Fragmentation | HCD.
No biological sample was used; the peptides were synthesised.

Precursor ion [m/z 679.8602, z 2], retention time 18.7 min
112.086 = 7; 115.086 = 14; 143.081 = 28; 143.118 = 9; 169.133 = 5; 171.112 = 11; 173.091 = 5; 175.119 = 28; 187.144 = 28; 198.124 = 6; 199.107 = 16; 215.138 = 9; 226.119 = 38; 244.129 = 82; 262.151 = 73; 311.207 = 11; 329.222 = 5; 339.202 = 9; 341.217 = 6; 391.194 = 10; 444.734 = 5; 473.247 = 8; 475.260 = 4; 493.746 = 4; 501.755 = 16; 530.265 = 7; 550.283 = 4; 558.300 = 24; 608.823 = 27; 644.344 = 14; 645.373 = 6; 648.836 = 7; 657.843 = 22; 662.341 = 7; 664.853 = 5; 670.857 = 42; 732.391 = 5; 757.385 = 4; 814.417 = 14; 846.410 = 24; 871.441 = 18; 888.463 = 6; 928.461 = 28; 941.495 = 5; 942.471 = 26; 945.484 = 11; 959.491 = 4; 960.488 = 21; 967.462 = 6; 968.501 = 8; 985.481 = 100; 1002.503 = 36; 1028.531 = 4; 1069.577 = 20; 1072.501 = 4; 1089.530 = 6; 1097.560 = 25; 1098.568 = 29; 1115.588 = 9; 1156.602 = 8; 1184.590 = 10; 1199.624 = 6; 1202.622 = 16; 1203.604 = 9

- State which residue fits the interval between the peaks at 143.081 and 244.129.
  Observed difference: 101.048. Matching residue: threonine (T). Residue mass: 101.048.

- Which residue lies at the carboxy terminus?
  Arginine (R)

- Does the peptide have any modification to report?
  No modification to report.

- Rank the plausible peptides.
  AATLGGGGGGLRESR
Estimated confidence: 0.99

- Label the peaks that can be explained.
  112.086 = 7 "imm. R-NH3"; 115.086 = 14 "a2"; 143.081 = 28 "b2"; 143.118 = 9 "internal-LG-CO"; 169.133 = 5 "unassigned"; 171.112 = 11 "internal-LG"; 173.091 = 5 "internal-AT"; 175.119 = 28 "y1"; 187.144 = 28 "internal-TL-CO"; 198.124 = 6 "unassigned"; 199.107 = 16 "unassigned"; 215.138 = 9 "internal-TL"; 226.119 = 38 "b3-H2O"; 244.129 = 82 "b3"; 262.151 = 73 "y2"; 311.207 = 11 "unassigned"; 329.222 = 5 "unassigned"; 339.202 = 9 "b4-H2O"; 341.217 = 6 "unassigned"; 391.194 = 10 "y3"; 444.734 = 5 "y9++"; 473.247 = 8 "y10++"; 475.260 = 4 "unassigned"; 493.746 = 4 "unassigned"; 501.755 = 16 "y11++"; 530.265 = 7 "y4-NH3"; 550.283 = 4 "unassigned"; 558.300 = 24 "y12++"; 608.823 = 27 "y13++"; 644.344 = 14 "y14++"; 645.373 = 6 "unassigned"; 648.836 = 7 "unassigned"; 657.843 = 22 "unassigned"; 662.341 = 7 "unassigned"; 664.853 = 5 "unassigned"; 670.857 = 42 "precursor-H2O++"; 732.391 = 5 "unassigned"; 757.385 = 4 "unassigned"; 814.417 = 14 "y8-NH3"; 846.410 = 24 "unassigned"; 871.441 = 18 "y9-NH3"; 888.463 = 6 "y9"; 928.461 = 28 "y10-NH3"; 941.495 = 5 "unassigned"; 942.471 = 26 "unassigned"; 945.484 = 11 "y10"; 959.491 = 4 "unassigned"; 960.488 = 21 "unassigned"; 967.462 = 6 "unassigned"; 968.501 = 8 "unassigned"; 985.481 = 100 "y11-NH3"; 1002.503 = 36 "y11"; 1028.531 = 4 "unassigned"; 1069.577 = 20 "a13"; 1072.501 = 4 "unassigned"; 1089.530 = 6 "unassigned"; 1097.560 = 25 "b13"; 1098.568 = 29 "y12-NH3"; 1115.588 = 9 "y12"; 1156.602 = 8 "a14"; 1184.590 = 10 "b14"; 1199.624 = 6 "y13-NH3"; 1202.622 = 16 "unassigned"; 1203.604 = 9 "unassigned"